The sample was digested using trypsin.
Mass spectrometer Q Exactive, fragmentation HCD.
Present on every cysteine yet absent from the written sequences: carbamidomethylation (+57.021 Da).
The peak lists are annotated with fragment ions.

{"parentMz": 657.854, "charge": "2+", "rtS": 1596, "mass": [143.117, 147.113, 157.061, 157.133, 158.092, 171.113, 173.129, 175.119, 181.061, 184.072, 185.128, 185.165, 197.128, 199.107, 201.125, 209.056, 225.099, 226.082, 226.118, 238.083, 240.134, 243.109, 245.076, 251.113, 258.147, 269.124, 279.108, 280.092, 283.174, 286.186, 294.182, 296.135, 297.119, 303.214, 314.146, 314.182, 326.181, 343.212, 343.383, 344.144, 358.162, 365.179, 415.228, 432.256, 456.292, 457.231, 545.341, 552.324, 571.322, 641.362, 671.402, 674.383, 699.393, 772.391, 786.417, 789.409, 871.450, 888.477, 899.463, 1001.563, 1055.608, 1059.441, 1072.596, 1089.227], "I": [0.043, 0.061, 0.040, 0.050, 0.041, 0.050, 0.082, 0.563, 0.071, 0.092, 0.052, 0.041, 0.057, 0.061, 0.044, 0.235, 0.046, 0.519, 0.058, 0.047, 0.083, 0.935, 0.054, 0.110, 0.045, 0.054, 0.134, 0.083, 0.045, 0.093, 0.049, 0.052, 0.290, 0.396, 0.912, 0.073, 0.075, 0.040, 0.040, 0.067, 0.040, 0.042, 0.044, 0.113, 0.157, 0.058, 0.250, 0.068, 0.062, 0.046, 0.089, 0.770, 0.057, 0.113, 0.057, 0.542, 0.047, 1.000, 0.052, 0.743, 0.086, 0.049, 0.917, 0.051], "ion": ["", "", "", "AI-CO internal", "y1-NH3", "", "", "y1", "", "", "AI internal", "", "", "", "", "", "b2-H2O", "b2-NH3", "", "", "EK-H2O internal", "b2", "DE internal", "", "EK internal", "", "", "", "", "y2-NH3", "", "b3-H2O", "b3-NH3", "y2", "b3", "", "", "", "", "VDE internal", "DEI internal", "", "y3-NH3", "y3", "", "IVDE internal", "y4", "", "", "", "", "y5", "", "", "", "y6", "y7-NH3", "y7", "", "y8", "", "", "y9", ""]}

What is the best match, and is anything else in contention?
NQAIVDEIEKR
How sure: near certain

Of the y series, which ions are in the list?
y1, y2, y3, y4, y5, y6, y7, y8 and y9.

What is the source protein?
ATP synthase subunit d, mitochondrial (MMYC01_209026, A0A175VUU8), residues 64 to 74.